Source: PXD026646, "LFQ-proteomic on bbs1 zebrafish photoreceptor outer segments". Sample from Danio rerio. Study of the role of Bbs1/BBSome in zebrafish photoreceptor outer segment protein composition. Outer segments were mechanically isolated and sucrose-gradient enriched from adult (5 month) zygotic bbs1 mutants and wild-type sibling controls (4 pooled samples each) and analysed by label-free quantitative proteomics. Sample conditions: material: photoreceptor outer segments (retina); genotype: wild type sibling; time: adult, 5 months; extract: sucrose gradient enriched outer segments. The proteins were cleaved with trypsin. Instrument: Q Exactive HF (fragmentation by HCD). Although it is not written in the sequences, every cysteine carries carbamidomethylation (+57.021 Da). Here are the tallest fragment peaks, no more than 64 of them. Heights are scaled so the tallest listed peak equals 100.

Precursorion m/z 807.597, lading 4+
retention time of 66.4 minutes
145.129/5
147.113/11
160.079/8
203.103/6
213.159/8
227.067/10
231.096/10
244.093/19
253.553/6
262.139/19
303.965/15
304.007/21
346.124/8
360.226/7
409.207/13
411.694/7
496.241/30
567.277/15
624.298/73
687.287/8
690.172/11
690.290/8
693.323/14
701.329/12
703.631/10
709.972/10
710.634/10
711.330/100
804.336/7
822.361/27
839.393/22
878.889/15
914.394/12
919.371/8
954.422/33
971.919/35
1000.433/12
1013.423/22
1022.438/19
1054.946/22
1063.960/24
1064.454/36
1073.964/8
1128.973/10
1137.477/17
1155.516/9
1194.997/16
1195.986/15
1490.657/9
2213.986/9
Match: M[Oxidation]TVAHMWFDNQIHEADTTEDQSGASFDK
Chance of being right: 0.60
Competing matches: MTVAHM[Oxidation]WFDNQIHEADTTEDQSGASFDK (confidence 0.40)
The site of the modification is ambiguous.
Protein match: Sodium/potassium-transporting ATPase subunit alpha (atp1a3a, Q6P271)
Position in protein: 386-413
Species: Danio rerio
Measured neutral mass: 3226.359 Da
Ions assigned (first sequence):
* 147.113 = y_1
* 203.103 = internal-TT
* 231.096 = internal-TE
* 244.093 = internal-DQ
* 262.139 = y_2
* 346.124 = internal-TED
* 409.207 = y_3
* 496.241 = y_4
* 567.277 = y_5
* 624.298 = y_6
* 687.287 = b_6
* 693.323 = y_7-18
* 711.330 = y_7
* 822.361 = y_8-17
* 839.393 = y_8
* 878.889 = b_14(2+)
* 914.394 = b_15(2+)
* 954.422 = y_9
* 971.919 = b_16(2+)
* 1013.423 = b_17-18(2+)
* 1022.438 = b_17(2+)
* 1063.960 = b_18-18(2+)
* 1064.454 = b_18-17(2+)
* 1128.973 = b_19-17(2+)
* 1137.477 = b_19(2+)
* 1194.997 = b_20(2+)
* 1490.657 = b_12